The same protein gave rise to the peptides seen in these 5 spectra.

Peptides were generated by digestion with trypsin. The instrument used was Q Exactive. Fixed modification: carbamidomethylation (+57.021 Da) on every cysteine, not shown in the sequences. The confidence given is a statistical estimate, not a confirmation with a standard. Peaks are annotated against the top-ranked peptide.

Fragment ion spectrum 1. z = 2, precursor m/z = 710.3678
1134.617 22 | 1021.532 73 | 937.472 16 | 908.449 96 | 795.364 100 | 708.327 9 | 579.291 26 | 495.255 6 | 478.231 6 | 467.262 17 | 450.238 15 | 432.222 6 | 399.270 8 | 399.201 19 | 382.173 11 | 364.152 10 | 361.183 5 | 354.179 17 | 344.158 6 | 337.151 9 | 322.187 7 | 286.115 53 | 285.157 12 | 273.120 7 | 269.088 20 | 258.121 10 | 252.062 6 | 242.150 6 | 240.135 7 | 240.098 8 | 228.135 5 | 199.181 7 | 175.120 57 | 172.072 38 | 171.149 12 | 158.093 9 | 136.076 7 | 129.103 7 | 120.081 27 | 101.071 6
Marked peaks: 175.12 (y1 +R); 361.18 (y3 +AD); 432.22 (y4 +A); 579.29 (y5 +F); 708.33 (y6 +E); 795.36 (y7 +S); 908.45 (y8 +I); 1021.53 (y9 +L); 1134.62 (y10 +L); 172.07 (b2 +NG); 286.12 (b3 +N); 399.20 (b4 +L); 158.09 (y1-17); 273.12 (y2-17); 344.16 (y3-17); 269.09 (b3-17); 382.17 (b4-17); 495.26 (b5-17); 258.12 (a3); 228.14 (NL internal); 285.16 (GNL internal); 364.15 (SEF internal); 120.08 (imm. F)
Sequence: NGNLLISEFAADR
ID confidence: very high, 99%

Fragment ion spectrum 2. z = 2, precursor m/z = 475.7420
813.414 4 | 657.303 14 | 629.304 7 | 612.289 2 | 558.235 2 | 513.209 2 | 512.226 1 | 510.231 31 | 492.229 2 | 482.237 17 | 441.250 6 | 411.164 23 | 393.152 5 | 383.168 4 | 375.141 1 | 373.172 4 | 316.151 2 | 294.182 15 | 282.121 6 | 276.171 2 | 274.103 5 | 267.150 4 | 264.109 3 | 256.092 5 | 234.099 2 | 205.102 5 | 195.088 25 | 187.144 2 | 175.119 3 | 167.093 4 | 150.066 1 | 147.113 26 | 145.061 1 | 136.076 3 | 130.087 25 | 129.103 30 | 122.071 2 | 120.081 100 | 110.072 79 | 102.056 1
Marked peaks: 147.11 (y1 +K); 294.18 (y2 +F); 441.25 (y3 +F); 813.41 (y7); 195.09 (b2 +HG); 282.12 (b3 +S); 411.16 (b4 +E); 510.23 (b5 +V); 657.30 (b6 +F); 129.10 (y1-18); 130.09 (y1-17); 276.17 (y2-18); 264.11 (b3-18); 393.15 (b4-18); 167.09 (a2); 383.17 (a4); 482.24 (a5); 629.30 (a6); 145.06 (GS internal); 256.09 (GSE-18 internal); 274.10 (GSE internal); 316.15 (SEV internal); 373.17 (GSEV internal); 102.06 (imm. E); 110.07 (imm. H); 120.08 (imm. F)
Sequence: HGSEVFFK
ID confidence: very high, 99%

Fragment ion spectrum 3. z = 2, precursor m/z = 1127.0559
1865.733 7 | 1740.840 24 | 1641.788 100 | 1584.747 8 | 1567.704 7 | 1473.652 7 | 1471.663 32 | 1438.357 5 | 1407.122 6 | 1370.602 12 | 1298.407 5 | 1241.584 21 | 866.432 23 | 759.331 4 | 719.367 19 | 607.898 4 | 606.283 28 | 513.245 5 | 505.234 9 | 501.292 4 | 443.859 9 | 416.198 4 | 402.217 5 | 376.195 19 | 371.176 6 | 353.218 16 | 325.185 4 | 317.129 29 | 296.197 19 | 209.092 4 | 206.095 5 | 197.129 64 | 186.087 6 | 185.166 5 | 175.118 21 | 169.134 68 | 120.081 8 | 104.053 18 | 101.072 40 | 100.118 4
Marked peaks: 175.12 (y1 +R); 376.20 (y3 +SN); 505.23 (y4 +E); 606.28 (y5 +T); 719.37 (y6 +L); 866.43 (y7 +F); 1241.58 (y10 +NNF); 1471.66 (y12 +TE); 1584.75 (y13 +L); 1641.79 (y14 +G); 1740.84 (y15 +V); 317.13 (b3 +MGQ); 513.25 (b5 +PV); 169.13 (PV-28 internal); 186.09 (GQ internal); 197.13 (PV internal); 296.20 (PVV internal); 325.19 (QPV internal); 353.22 (PVVG internal); 101.07 (imm. Q); 104.05 (imm. M); 120.08 (imm. F)
Sequence: MGQPVVGLTENNFFLTESNR
ID confidence: very high, 99%

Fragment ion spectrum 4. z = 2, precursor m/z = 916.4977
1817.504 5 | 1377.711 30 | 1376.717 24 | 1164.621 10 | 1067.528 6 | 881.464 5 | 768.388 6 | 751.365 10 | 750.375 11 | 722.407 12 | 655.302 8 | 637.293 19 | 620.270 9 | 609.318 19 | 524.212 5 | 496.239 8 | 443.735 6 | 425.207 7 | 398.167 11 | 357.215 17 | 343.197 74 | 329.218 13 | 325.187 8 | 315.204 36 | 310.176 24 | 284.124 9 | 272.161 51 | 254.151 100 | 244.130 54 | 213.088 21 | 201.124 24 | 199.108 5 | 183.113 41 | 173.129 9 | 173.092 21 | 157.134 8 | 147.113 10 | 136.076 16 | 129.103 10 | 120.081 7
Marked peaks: 147.11 (y1 +K); 310.18 (y2 +Y); 425.21 (y3 +D); 496.24 (y4 +A); 609.32 (y5 +L); 722.41 (y6 +L); 1164.62 (y11); 1376.72 (y13 +PD); 201.12 (b2 +VT); 272.16 (b3 +A); 343.20 (b4 +A); 129.10 (y1-18); 183.11 (b2-18); 254.15 (b3-18); 325.19 (b4-18); 173.13 (a2); 315.20 (a4); 173.09 (TA internal); 213.09 (PD internal); 244.13 (TAA internal); 284.12 (PDA internal); 357.22 (TAAI internal); 398.17 (PDAN internal); 136.08 (imm. Y); 1377.71 (y13 iso1)
Sequence: VTAAIPDANGSLLLADYK
ID confidence: very high, 99%

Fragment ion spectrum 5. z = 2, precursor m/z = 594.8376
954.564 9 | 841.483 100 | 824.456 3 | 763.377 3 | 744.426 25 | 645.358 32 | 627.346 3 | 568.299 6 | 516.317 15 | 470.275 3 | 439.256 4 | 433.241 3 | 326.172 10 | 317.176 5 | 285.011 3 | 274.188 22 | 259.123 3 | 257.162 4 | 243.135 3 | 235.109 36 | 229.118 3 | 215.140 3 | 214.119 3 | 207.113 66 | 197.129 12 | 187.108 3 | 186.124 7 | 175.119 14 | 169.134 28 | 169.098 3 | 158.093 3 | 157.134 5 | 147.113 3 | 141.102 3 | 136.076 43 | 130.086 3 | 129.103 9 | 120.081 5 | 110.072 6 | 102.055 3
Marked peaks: 175.12 (y1 +R); 274.19 (y2 +V); 516.32 (y4 +LE); 645.36 (y5 +E); 744.43 (y6 +V); 841.48 (y7 +P); 954.56 (y8 +L); 235.11 (b2 +AY); 158.09 (y1-17); 257.16 (y2-17); 627.35 (y5-18); 824.46 (y7-17); 207.11 (a2); 169.13 (PV-28 internal); 197.13 (PV internal); 215.14 (EL-28 internal); 229.12 (VE internal); 243.14 (EL internal); 326.17 (PVE internal); 439.26 (LPVE internal); 568.30 (PVELE internal); 102.06 (imm. E); 136.08 (imm. Y)
Sequence: AYLPVELEVR
ID confidence: very high, 99%

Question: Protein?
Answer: 6-bladed beta-propeller (HMPREF9195_01693, A0AA87TE89, Treponema medium).

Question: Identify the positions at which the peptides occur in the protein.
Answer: HGSEVFFK (145-152), NGNLLISEFAADR (206-218), VTAAIPDANGSLLLADYK (375-392), MGQPVVGLTENNFFLTESNR (434-453), AYLPVELEVR (659-668).

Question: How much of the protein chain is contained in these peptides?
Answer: A total of 69 of 685 residues (10%).